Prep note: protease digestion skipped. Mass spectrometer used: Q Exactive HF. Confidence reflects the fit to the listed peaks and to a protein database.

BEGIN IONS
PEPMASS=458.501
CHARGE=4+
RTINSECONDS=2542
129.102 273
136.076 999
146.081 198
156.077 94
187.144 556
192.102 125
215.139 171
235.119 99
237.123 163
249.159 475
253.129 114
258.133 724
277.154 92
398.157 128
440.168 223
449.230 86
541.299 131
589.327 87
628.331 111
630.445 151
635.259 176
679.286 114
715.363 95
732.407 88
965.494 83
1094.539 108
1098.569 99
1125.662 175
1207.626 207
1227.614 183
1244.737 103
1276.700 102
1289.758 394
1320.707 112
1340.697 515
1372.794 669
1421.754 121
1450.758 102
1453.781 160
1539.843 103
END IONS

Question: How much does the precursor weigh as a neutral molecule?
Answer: (m/z − 1.00728) × 4 = 1829.975 Da.

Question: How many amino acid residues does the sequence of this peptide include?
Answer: Its length is 15 residues.

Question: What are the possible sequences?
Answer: LYTLIEKTM[+15.9949]QNVKHP [0.99]

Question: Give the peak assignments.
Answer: 136.076 immonium Y; 235.119 y2-H2O; 249.159 a2; 253.129 y2; 277.154 b2; 1098.569 y9; 1227.614 y10; 1276.700 y11-CH4SO; 1340.697 y11; 1450.758 b12; 1453.781 y12

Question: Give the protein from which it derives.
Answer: Transferrin receptor protein 1 (TFRC, P02786, Homo sapiens), residues 502 to 516.

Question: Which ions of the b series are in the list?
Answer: b2 and b12.

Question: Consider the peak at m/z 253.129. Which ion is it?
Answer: The peak at m/z 253.129 is assigned to y2, which represents the last 2 residues (HP), charge 1+.

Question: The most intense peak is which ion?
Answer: The ion immonium Y gives the peak at m/z 136.076; it corresponds to the immonium ion of tyrosine.